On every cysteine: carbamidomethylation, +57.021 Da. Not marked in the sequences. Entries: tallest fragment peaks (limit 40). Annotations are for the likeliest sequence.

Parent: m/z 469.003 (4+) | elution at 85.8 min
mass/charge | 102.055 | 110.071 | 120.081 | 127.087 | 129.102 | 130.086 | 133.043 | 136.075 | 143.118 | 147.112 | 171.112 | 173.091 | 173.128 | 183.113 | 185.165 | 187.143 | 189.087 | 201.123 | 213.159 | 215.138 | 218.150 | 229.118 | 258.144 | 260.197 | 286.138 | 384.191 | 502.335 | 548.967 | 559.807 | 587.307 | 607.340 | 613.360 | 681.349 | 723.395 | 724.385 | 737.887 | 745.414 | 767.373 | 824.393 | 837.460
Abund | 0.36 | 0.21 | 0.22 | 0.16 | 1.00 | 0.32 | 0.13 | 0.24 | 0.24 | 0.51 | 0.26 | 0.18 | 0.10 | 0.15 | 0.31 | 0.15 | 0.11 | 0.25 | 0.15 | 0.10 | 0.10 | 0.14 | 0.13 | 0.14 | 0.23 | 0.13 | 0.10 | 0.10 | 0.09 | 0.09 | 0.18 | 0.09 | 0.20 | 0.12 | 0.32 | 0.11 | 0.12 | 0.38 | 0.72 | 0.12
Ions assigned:
imm E	102.055
y1-H2O	129.102
y1-NH3	130.086
y1	147.112
a2	201.123
b2	229.118
a3	258.144
y2	260.197
b3	286.138
y4	502.335
y14+++	548.967
y15+++	587.307
y5-H2O	613.360
y11++	681.349
y12++	737.887
y6	745.414
Call: LDGLIKETEENENKIK (high)
Chemical formula: C80H137N21O30
Calculated monoisotopic mass: 1871.9840 Da
Intensity explained: 44%
Cleavages seen: 9 of 15
Protein match: RB1-inducible coiled-coil protein 1 (RB1CC1, Q8TDY2)
Residues: 878-893
Observed mass: 1871.983 Da
Residues the ladder does not order: K6-E10, N11-E12, N13-K14

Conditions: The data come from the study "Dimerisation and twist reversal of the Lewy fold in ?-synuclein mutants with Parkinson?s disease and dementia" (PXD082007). The sample analysed here came from Homo sapiens. Conditions of this sample: material: brain; extract: sarkosyl-insoluble fraction; method: label-free LC-MS/MS, Q Exactive Plus. The digesting enzyme was trypsin. Frag. method: HCD.